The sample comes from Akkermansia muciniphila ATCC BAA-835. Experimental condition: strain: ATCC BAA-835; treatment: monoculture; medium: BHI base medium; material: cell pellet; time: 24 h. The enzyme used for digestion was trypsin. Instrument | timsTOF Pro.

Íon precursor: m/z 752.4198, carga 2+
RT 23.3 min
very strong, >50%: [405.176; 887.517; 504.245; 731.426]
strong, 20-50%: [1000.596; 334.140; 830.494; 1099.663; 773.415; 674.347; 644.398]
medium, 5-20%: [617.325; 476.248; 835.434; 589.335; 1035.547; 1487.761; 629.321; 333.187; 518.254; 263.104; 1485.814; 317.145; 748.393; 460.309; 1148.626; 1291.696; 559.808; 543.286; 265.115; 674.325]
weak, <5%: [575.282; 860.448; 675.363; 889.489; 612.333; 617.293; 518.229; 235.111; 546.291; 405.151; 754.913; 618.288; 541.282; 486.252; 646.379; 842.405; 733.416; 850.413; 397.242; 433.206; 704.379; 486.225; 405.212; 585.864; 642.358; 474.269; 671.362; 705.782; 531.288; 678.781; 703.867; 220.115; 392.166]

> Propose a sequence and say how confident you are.
DFAAVLGVSPSTLVK - 99%

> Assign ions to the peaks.
460.309 [y4] | 644.398 [y6] | 731.426 [y7] | 830.494 [y8] | 887.517 [y9] | 1000.596 [y10] | 1099.663 [y11] | 585.864 [y12++] | 263.104 [b2] | 334.140 [b3] | 405.176 [b4] | 504.245 [b5] | 617.325 [b6] | 674.347 [b7] | 773.415 [b8] | 860.448 [b9] | 486.225 [b5-H2O] | 235.111 [a2] | 476.248 [a5] | 589.335 [a6]

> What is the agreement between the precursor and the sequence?
That is an error of -6.2 ppm, since the calculated m/z is 752.4245.